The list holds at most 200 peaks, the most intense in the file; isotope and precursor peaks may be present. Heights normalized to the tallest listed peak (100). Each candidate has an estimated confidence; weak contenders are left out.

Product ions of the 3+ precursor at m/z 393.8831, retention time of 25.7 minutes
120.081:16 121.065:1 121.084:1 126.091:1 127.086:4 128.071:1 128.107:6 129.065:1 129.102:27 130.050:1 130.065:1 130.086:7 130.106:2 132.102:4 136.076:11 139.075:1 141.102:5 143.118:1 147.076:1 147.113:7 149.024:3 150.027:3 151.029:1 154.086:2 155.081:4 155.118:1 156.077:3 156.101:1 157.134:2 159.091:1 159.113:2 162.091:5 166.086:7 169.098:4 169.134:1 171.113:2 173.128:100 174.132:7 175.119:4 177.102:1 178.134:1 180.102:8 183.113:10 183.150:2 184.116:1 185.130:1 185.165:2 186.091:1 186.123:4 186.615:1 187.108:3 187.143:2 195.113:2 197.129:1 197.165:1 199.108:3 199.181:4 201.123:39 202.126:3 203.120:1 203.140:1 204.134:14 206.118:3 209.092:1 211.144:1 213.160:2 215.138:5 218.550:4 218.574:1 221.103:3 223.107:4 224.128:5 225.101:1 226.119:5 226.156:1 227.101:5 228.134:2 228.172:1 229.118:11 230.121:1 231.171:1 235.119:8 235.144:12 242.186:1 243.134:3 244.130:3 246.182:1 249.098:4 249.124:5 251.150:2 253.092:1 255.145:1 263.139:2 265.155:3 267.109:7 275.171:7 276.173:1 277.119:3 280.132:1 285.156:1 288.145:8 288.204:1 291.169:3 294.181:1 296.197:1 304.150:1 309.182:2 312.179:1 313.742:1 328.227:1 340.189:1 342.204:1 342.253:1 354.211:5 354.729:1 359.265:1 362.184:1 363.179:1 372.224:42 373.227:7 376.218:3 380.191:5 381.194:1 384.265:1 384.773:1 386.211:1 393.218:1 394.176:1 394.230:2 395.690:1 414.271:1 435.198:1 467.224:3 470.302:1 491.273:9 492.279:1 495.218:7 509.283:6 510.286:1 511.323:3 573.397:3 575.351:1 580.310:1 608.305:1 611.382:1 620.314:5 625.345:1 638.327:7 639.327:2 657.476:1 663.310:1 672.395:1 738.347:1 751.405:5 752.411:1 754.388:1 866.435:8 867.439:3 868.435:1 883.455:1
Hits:
1. SLLDIEHPAGK: firm, 99%
Precursor mass error: -1.7 ppm
Intensity explained: 61%
Backbone bonds with an ion: 9 of 10
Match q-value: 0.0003
Specificity: one end was not made by the enzyme
Labelled peaks: 129.065 internal-AG, 129.102 y1-18, 130.086 y1-17, 141.102 internal-PA-28, 147.113 y1, 169.098 internal-PA, 173.128 a2, 174.132 a2+i, 183.113 b2-18, 184.116 b2-18+i, 186.123 y2-18, 186.615 y4^2, 187.108 y2-17, 201.123 b2, 202.126 b2+i, 204.134 y2, 215.138 internal-IE-28, 226.119 internal-PAG, 229.118 internal-LD, 230.121 internal-LD+i, 235.119 internal-HP, 243.134 internal-IE, 249.098 internal-EH-18, 255.145 y5^2, 267.109 internal-EH, 275.171 y3, 276.173 y3+i, 296.197 b3-18, 342.204 internal-LLD, 354.211 y4-18, 362.184 internal-IEH-18, 363.179 internal-HPAG, 372.224 y4, 373.227 y4+i, 380.191 internal-IEH, 381.194 internal-IEH+i, 435.198 internal-EHPA, 495.218 internal-DIEH, 509.283 y5, 510.286 y5+i, 620.314 y6-18, 638.327 y6, 639.327 y6+i, 751.405 y7, 752.411 y7+i, 866.435 y8, 867.439 y8+i, 868.435 y8+2i

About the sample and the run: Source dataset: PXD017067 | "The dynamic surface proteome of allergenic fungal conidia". Cleavage enzyme: trypsin. Spectra from Q Exactive.